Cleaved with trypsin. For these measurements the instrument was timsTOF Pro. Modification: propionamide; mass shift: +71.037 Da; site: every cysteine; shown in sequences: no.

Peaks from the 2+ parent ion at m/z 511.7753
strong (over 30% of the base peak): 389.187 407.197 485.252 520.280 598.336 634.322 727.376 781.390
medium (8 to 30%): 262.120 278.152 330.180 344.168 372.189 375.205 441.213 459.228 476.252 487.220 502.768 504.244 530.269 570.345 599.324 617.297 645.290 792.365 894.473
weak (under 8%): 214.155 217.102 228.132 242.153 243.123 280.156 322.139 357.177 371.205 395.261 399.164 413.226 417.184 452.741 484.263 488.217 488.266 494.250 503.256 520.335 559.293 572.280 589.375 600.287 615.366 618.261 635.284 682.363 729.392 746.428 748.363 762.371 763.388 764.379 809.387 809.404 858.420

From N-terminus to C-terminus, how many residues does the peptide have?
It contains 8 residues.

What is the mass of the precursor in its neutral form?
The m/z less the proton mass (1.00728), all multiplied by 2, is 1021.536 Da.

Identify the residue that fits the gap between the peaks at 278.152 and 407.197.
They sit 129.045 apart, and that matches glutamate (E) (residue mass 129.043).

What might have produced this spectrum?
1. QIFNIEMK [high, 99%]

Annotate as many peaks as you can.
| m/z | ion |
|---|---|
| 278.15 | y2 |
| 407.20 | y3 |
| 520.28 | y4 |
| 634.32 | y5 |
| 781.39 | y6 |
| 894.47 | y7 |
| 242.15 | b2 |
| 503.26 | b4 |
| 389.19 | y3-H2O |
| 617.30 | y5-NH3 |
| 763.39 | y6-H2O |
| 371.21 | b3-H2O |
| 372.19 | b3-NH3 |
| 485.25 | b4-H2O |
| 598.34 | b5-H2O |
| 599.32 | b5-NH3 |
| 727.38 | b6-H2O |
| 858.42 | b7-H2O |
| 214.16 | a2 |
| 502.77 | parent-H2O^2+ |
| 228.13 | int NI |
| 262.12 | int FN |
| 357.18 | int NIE |
| 488.22 | int NIEM |
| 504.24 | int FNIE |

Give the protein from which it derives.
Clathrin heavy chain 2 (CLTCL1, P53675), residues 89 to 96; the same sequence is also encoded elsewhere (other genes: 1).

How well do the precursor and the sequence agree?
Theoretical m/z = 511.7706, thus error = +9.2 ppm.

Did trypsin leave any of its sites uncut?
There are none.

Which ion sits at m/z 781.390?
m/z 781.390, ion y6, the last 6 residues (FNIEMK), charge 1+.